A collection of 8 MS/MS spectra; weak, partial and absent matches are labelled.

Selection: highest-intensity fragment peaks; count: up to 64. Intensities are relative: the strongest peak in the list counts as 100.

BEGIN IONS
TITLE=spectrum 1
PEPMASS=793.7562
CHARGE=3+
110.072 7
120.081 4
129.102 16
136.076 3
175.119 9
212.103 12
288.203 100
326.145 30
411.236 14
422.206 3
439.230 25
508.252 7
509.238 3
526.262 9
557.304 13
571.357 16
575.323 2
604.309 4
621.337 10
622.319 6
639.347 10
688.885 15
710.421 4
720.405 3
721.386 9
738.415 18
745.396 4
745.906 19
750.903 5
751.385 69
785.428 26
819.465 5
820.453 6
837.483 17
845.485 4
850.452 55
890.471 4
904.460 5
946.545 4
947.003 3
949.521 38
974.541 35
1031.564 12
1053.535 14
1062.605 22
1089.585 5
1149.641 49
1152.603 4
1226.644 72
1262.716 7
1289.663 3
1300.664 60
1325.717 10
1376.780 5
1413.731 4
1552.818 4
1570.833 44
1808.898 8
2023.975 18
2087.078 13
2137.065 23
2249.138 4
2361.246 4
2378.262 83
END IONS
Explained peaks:
* 288.203 = y2
* 2378.262 = p
* 1226.644 = b11
* 2137.065 = y19
* 2023.975 = y18
* 571.357 = y5
* 1053.535 = y9
* 1325.717 = b12
* 175.119 = y1
* 110.072 = imm(H)
* 904.460 = b16 2+
* 1089.585 = b10
* 890.471 = y8
* 1152.603 = y10
* 120.081 = imm(F)
* 745.396 = y13 2+
* 1289.663 = y11
* 136.076 = imm(Y)
Best candidate: KILSENFGSIHVYFGDPVSLR isolated at M+1
Confidence in the match: 0.99
Order not shown by the fragments: K1-I2, S4-G8, S9-I10, F14-D16, P17-S19

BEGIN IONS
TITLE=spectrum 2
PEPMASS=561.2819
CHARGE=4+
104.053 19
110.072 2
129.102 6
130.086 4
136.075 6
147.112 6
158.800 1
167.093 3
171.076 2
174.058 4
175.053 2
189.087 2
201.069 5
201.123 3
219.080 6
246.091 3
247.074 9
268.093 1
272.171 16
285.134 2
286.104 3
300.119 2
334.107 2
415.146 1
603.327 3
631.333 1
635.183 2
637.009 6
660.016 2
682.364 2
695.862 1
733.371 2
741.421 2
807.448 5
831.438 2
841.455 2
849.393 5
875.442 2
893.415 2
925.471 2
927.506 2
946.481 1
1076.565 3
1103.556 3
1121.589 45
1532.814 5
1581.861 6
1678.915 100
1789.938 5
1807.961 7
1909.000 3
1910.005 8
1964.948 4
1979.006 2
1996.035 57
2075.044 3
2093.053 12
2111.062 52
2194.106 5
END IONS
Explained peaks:
* 1678.915 = y13
* 1996.035 = y16
* 2111.062 = y17
* 104.053 = imm(M)
* 2093.053 = y17-H2O
* 247.074 = b2
* 1807.961 = y14
* 147.112 = y1
* 219.080 = a2
* 1581.861 = y12
* 637.009 = y15 3+
* 129.102 = y1-H2O
* 136.075 = imm(Y)
* 1789.938 = y14-H2O
* 130.086 = y1-NH3
* 603.327 = y14 3+
* 1909.000 = y15
* 171.076 = internal-ST-H2O
* 831.438 = y13-NH3 2+
* 189.087 = internal-ST
* 334.107 = b3
* 1979.006 = y16-NH3
* 946.481 = y15-NH3 2+
Best candidate: MDSTEPPYSQK[Trimethyl]RYEEIVK
Confidence in the match: 0.35
Alternatives: another sequence or form (confidence 0.65)

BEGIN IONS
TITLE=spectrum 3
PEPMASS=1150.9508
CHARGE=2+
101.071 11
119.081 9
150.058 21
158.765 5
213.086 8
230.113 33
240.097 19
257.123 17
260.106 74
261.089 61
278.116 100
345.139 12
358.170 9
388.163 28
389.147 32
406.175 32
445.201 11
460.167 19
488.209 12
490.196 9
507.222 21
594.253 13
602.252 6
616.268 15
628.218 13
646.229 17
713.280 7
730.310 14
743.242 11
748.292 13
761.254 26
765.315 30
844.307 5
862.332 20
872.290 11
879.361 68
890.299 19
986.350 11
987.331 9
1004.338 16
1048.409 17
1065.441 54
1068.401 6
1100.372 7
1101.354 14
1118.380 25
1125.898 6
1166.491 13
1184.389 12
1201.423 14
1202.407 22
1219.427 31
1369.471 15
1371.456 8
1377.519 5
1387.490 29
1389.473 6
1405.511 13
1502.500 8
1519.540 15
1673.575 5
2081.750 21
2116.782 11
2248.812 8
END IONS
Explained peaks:
* 278.116 = y2
* 260.106 = y2-H2O
* 879.361 = y8
* 261.089 = y2-NH3
* 230.113 = b2
* 389.147 = y3-NH3
* 406.175 = y3
* 1219.427 = b11
* 765.315 = y7
* 388.163 = y3-H2O
* 761.254 = b7
* 1118.380 = b10
* 1202.407 = b11-NH3
* 150.058 = y1
* 507.222 = y4
* 862.332 = y8-NH3
* 460.167 = b4
* 890.299 = b8
* 257.123 = internal-QQ
* 646.229 = b6
* 1004.338 = b9
* 1201.423 = b11-H2O
* 1101.354 = b10-NH3
* 748.292 = y7-NH3
* 628.218 = b6-H2O
* 594.253 = y5
* 345.139 = b3
* 101.071 = imm(Q)
* 872.290 = b8-H2O
* 445.201 = internal-STQQ
* 743.242 = b7-H2O
* 358.170 = internal-TQQ
* 490.196 = y4-NH3
* 213.086 = b2-NH3
* 1100.372 = b10-H2O
Best candidate: TQDDGEDENNTW[Oxidation]NGNSTQQM isolated at M+1
Confidence in the match: 0.90
Order not shown by the fragments: T1-Q2, G5-E6, G14-N15

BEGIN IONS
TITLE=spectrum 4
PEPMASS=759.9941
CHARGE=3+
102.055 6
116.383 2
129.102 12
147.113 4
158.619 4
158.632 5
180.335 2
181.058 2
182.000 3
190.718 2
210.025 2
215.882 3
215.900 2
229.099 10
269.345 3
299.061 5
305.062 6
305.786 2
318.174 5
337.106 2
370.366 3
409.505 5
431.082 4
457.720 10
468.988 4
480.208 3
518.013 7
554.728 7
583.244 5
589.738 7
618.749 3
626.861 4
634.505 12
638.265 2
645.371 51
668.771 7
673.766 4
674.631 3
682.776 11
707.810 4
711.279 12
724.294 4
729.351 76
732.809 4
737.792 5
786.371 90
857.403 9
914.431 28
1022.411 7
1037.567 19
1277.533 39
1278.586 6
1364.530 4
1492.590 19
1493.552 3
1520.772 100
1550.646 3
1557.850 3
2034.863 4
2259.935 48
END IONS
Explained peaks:
* 786.371 = y9
* 729.351 = y8
* 914.431 = y11
* 1492.590 = b14
* 129.102 = y1-H2O
* 711.279 = b13 2+
* 682.776 = b12 2+
* 229.099 = a2
* 457.720 = y11 2+
* 857.403 = y10
* 589.738 = b10 2+
* 102.055 = imm(E)
* 318.174 = y4
* 737.792 = b14-H2O 2+
* 673.766 = b12-H2O 2+
* 1364.530 = b12
* 147.113 = y1
* 674.631 = y21 3+
Best candidate: C[Pyro-carbamidomethyl]LPGHKEEEDGEGAGPGEQGGGK
Confidence in the match: 0.35
Alternatives: another sequence or form (confidence 0.65)

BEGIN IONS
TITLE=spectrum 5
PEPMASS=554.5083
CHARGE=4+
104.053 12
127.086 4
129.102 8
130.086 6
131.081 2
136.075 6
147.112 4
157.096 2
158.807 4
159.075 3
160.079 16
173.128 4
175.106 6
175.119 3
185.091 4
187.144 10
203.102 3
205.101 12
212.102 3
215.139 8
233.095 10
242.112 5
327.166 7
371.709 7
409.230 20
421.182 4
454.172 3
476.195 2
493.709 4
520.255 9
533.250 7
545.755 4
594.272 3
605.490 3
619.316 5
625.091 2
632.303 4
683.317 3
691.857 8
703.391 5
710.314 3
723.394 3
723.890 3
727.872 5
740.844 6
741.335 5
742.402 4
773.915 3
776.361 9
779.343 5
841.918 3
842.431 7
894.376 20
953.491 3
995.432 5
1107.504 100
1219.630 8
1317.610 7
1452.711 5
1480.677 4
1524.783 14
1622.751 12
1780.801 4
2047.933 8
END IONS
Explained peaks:
* 409.230 = y3
* 1524.783 = y14-H3PO4
* 104.053 = imm(M)
* 205.101 = a2
* 1622.751 = y14
* 233.095 = b2
* 776.361 = y13 2+
* 1219.630 = y11-H3PO4
* 691.857 = y12-H3PO4 2+
* 1317.610 = y11
* 371.709 = y6 2+
* 136.075 = imm(Y)
* 740.844 = y12 2+
* 742.402 = y6
* 1780.801 = y16
* 1480.677 = y12
* 841.918 = y16-H3PO4 2+
* 175.119 = y1
* 594.272 = y16 3+
Best candidate: MTTTSAAAYGTHLS[Phospho]PHVPHR
Confidence in the match: 0.60
Alternatives: MTTTSAAAYGT[Phospho]HLSPHVPHR (confidence 0.20); another sequence or form (confidence 0.20)
The doubt is over which residue is modified.

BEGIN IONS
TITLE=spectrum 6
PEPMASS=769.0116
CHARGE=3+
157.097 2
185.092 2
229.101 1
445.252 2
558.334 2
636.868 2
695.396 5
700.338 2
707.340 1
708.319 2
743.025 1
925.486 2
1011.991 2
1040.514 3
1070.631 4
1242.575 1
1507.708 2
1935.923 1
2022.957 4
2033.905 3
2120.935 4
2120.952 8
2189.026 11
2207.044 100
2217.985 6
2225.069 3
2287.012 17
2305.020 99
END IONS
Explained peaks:
* 2305.020 = p
* 2217.985 = y20
* 695.396 = y6
* 2120.935 = y19
* 2022.957 = y19-H3PO4
* 1040.514 = y9
* 2033.905 = y18
* 445.252 = y4
* 925.486 = y8
* 157.097 = a2
* 700.338 = b7
* 1011.991 = y19-H3PO4 2+
* 558.334 = y5
* 185.092 = b2
* 1507.708 = y14-H3PO4
* 1935.923 = y18-H3PO4
* 1242.575 = y11
Best candidate: SPSGSQRPS[Phospho]VSDDTEHLVNGR
Confidence in the match: 0.80
Alternatives: another sequence or form (confidence 0.20)

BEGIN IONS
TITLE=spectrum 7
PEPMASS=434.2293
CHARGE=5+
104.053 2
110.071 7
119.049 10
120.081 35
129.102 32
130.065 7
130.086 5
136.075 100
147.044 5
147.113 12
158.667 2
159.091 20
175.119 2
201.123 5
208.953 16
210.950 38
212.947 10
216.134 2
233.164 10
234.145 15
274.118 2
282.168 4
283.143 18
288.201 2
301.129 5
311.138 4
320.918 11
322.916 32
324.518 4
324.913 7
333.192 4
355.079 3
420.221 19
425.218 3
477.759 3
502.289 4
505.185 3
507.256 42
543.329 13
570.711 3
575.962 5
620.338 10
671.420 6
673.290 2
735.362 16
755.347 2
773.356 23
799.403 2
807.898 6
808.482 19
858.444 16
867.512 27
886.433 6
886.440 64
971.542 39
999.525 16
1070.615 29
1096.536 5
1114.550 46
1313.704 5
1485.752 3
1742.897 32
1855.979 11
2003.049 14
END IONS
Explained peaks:
* 136.075 = imm(Y)
* 971.542 = y7
* 120.081 = imm(F)
* 129.102 = y1-H2O
* 1742.897 = y14
* 1070.615 = y8
* 159.091 = imm(W)
* 808.482 = y6
* 283.143 = a2
* 2003.049 = y16
* 543.329 = y4
* 147.113 = y1
* 1855.979 = y15
* 620.338 = y9-NH3 2+
* 110.071 = imm(H)
* 671.420 = y5
* 807.898 = y13 2+
* 1313.704 = y10
* 130.086 = y1-NH3
* 301.129 = internal-YH
* 324.518 = y7 3+
* 311.138 = b2
* 333.192 = y2
* 477.759 = y7-NH3 2+
* 1485.752 = y12
Best candidate: YFIKEGDGWVYHKPLWK isolated at M+1
Confidence in the match: 0.99
Order not shown by the fragments: G6-D7, G8-W9, P14-L15

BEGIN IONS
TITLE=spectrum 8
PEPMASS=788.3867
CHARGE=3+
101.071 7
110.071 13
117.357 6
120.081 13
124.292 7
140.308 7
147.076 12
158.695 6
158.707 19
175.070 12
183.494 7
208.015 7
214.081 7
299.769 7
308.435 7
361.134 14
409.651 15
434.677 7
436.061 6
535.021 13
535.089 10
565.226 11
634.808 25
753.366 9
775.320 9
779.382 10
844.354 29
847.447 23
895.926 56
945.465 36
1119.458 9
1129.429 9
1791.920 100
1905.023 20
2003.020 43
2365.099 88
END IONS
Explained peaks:
* 1791.920 = y15-H3PO4
* 895.926 = y14 2+
* 2003.020 = y16
* 945.465 = y15 2+
* 1905.023 = y16-H3PO4
* 361.134 = b4
* 120.081 = imm(F)
* 175.070 = b2
* 147.076 = a2
* 214.081 = b3-H2O
* 101.071 = imm(Q)
Best candidate: SSGEIVYC[Carbamidomethyl]GQVFEKS[Phospho]PLRVK
Confidence in the match: 0.50
Alternatives: SSGEIVY[Phospho]C[Carbamidomethyl]GQVFEKSPLRVK (confidence 0.10); another sequence or form (confidence 0.40)
The doubt is over which residue is modified.

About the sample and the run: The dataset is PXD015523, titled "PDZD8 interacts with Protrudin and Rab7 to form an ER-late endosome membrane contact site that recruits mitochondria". The analysed material came from Homo sapiens. DSP-crosslinked HCT116 lysates; antibody pull-down on protein G magnetic beads, on-column trypsin digestion, C18 StageTips; 50 cm PepMap column, 140 min gradient, Q Exactive Plus, data-dependent top-10 HCD; MaxQuant/Andromeda peak lists. The protease here was trypsin. Instrument for these spectra: Q Exactive Plus. These are deconvoluted peaks, so an ion of higher charge, the precursor included, can appear at its 1+ m/z.